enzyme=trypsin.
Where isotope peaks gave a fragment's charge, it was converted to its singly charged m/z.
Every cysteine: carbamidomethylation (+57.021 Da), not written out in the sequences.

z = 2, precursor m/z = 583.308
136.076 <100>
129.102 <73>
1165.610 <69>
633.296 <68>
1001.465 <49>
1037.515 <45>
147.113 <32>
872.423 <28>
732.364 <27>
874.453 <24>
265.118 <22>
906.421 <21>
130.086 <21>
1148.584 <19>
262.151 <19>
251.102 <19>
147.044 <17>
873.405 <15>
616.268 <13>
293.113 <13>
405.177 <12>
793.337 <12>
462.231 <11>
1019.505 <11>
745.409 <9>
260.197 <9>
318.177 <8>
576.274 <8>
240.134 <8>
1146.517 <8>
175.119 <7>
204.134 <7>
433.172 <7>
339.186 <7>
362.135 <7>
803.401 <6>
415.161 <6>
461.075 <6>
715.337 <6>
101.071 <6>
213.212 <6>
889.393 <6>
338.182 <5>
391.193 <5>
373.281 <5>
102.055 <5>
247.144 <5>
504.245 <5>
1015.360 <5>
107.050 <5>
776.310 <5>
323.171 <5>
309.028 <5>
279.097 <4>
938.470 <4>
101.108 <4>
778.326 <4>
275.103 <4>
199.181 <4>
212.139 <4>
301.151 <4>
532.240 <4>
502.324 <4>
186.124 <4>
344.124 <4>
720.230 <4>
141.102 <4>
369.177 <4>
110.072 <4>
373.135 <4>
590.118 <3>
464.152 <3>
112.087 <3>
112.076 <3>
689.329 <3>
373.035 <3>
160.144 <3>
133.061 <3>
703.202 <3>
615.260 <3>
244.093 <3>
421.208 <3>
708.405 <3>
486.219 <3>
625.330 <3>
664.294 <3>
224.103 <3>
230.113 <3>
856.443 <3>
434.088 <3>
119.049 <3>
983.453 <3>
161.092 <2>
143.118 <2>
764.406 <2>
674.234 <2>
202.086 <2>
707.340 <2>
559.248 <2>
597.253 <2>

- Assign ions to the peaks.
  136.08 is imm Y, 129.10 is y1-H2O, 1165.61 is p, 1037.52 is y8, 147.11 is y1, 874.45 is y7, 906.42 is b7, 130.09 is y1-NH3, 793.34 is b6, 1019.51 is b8, 745.41 is y6, 260.20 is y2, 889.39 is b7-NH3, 373.28 is y3, 102.06 is imm E, 776.31 is b6-NH3, 101.11 is a1, 502.32 is y4, 373.14 is int(ENE), 421.21 is b3, 486.22 is int(NEEL), 664.29 is b5, 856.44 is y7-H2O

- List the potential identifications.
  KYENEELIK
P(correct): 0.99

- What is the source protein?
  Coiled-coil domain-containing protein 25 (LOC104231378, A0A1U7WVN4, Nicotiana sylvestris), residues 22 to 30.

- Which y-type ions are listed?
  y1, y2, y3, y4, y6, y7 and y8.

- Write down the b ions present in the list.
  b3, b5, b6, b7 and b8.

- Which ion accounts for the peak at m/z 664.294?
  m/z 664.294 is b5: the first 5 residues (KYENE), charge 1+.